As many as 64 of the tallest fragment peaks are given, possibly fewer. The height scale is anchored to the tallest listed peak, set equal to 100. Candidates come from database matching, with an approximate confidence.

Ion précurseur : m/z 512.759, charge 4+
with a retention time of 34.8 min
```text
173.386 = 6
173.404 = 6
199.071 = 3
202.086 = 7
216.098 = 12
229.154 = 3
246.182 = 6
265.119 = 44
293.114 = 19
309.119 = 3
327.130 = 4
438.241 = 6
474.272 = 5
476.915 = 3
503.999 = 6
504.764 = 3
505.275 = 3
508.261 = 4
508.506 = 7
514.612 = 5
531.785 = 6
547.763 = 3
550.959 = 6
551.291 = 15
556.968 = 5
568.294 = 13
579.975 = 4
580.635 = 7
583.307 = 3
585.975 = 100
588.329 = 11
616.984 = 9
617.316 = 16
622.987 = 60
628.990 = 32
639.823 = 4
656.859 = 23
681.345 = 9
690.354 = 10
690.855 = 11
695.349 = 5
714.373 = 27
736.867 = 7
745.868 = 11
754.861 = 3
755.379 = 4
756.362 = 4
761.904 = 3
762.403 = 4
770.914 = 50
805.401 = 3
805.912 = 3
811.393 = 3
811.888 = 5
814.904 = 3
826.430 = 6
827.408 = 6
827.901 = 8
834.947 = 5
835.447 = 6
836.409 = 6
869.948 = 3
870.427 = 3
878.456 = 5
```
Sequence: YESQLDHLDREIATMVK
Match probability: 99%
Elemental formula: C88H142N24O30S | Monoisotopic mass: 2047.0044 Da | Explained intensity: 59% | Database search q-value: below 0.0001 | From protein: Uncharacterized protein (FEAC_07740, A0A0D8FVP2) | Position in protein: 11-27 | Protein's organism: Ferrimicrobium acidiphilum | Neutral mass: 2047.007 Da | Cleavage: one end was not made by the enzyme
Ion assignments:
```text
173.386 = 6 [?]
173.404 = 6 [?]
199.071 = 3 [?]
202.086 = 7 [?]
216.098 = 12 [internal SQ]
229.154 = 3 [y2-17]
246.182 = 6 [y2]
265.119 = 44 [a2]
293.114 = 19 [b2]
309.119 = 3 [?]
327.130 = 4 [?]
438.241 = 6 [y11^3+]
474.272 = 5 [y8^2+]
476.915 = 3 [?]
503.999 = 6 [?]
504.764 = 3 [?]
505.275 = 3 [?]
508.261 = 4 [prec-18^4+]
508.506 = 7 [prec-17^4+]
514.612 = 5 [?]
531.785 = 6 [y9^2+]
547.763 = 3 [?]
550.959 = 6 [?]
551.291 = 15 [?]
556.968 = 5 [y14^3+]
568.294 = 13 [?]
579.975 = 4 [?]
580.635 = 7 [?]
583.307 = 3 [?]
585.975 = 100 [y15^3+]
588.329 = 11 [y10^2+]
616.984 = 9 [?]
617.316 = 16 [?]
622.987 = 60 [?]
628.990 = 32 [y16^3+]
639.823 = 4 [?]
656.859 = 23 [y11^2+]
681.345 = 9 [?]
690.354 = 10 [?]
690.855 = 11 [?]
695.349 = 5 [?]
714.373 = 27 [y12^2+]
736.867 = 7 [?]
745.868 = 11 [?]
754.861 = 3 [?]
755.379 = 4 [?]
756.362 = 4 [?]
761.904 = 3 [y13-18^2+]
762.403 = 4 [y13-17^2+]
770.914 = 50 [y13^2+]
805.401 = 3 [?]
805.912 = 3 [?]
811.393 = 3 [?]
811.888 = 5 [?]
814.904 = 3 [?]
826.430 = 6 [y14-17^2+]
827.408 = 6 [b14-18^2+]
827.901 = 8 [?]
834.947 = 5 [y14^2+]
835.447 = 6 [y14^2+ M+1]
836.409 = 6 [b14^2+]
869.948 = 3 [y15-17^2+]
870.427 = 3 [?]
878.456 = 5 [y15^2+]
```

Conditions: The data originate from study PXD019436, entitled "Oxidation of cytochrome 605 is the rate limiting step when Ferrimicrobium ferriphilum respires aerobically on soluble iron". Sample from Ferrimicrobium acidiphilum DSM 19497. Sample conditions: run type: fraction series; strain: DSM 19497; material: cells; fraction: basic reverse phase fraction 09. The digest was prepared with trypsin. Note that the data were acquired on Orbitrap Fusion with HCD fragmentation.